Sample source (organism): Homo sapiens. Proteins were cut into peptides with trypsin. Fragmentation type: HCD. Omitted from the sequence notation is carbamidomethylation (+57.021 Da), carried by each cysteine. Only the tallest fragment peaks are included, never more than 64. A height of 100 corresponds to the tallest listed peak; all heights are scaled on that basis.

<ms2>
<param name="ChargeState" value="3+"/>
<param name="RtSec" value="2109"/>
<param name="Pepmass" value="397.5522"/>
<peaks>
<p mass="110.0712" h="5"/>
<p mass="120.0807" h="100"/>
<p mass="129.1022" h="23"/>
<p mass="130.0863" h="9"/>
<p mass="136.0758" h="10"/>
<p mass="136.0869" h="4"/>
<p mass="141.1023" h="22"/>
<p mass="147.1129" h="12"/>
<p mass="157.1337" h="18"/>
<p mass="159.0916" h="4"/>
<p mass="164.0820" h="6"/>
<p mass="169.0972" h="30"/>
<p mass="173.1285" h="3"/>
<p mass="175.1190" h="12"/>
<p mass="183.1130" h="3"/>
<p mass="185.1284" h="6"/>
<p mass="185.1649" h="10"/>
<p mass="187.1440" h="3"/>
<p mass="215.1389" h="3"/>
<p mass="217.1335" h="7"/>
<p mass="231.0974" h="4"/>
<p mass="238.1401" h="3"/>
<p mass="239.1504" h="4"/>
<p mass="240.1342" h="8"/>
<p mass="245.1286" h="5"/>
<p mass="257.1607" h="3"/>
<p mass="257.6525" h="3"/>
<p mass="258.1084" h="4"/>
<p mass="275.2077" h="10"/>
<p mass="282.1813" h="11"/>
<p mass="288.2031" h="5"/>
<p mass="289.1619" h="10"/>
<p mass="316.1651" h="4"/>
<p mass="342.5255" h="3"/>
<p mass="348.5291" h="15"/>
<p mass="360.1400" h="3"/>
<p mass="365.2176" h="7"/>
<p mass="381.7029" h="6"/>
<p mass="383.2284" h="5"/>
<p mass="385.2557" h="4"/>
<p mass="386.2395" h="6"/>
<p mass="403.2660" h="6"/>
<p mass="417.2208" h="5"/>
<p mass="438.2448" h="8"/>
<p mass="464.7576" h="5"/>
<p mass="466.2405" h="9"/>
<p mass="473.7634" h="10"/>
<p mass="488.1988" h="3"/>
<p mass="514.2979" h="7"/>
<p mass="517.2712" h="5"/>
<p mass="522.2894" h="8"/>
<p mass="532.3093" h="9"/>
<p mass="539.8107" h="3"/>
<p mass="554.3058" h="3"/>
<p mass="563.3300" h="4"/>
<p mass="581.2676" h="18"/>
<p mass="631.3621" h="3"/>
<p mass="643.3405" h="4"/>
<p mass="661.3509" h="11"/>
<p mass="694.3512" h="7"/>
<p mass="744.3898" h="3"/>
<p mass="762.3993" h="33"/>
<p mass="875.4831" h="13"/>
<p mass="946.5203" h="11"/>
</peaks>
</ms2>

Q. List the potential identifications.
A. FPALTQ[Deamidated]EQKK
How sure: 0.99
Other contenders: none close

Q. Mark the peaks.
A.
* 120.0807 = imm F
* 129.1022 = y1-H2O
* 130.0863 = y1-NH3
* 141.1023 = int(PA-CO)
* 147.1129 = y1
* 157.1337 = int(AL-CO)
* 169.0972 = int(PA)
* 185.1284 = int(AL)
* 187.1440 = int(LT-CO)
* 215.1389 = int(LT)
* 217.1335 = a2
* 231.0974 = int(TQ[Deamidated])
* 245.1286 = b2
* 257.1607 = int(QK)
* 257.6525 = y4-H2O^2
* 258.1084 = int(EQ)
* 275.2077 = y2
* 282.1813 = int(PAL)
* 316.1651 = b3
* 348.5291 = y9^3
* 360.1400 = int(TQ[Deamidated]E)
* 381.7029 = y6^2
* 383.2284 = int(PALT)
* 385.2557 = y3-H2O
* 386.2395 = y3-NH3
* 403.2660 = y3
* 438.2448 = y7^2
* 464.7576 = y8-H2O^2
* 473.7634 = y8^2
* 488.1988 = int(TQ[Deamidated]EQ)
* 514.2979 = y4-H2O
* 522.2894 = y9^2
* 532.3093 = y4
* 643.3405 = y5-H2O
* 661.3509 = y5
* 744.3898 = y6-H2O
* 762.3993 = y6
* 875.4831 = y7
* 946.5203 = y8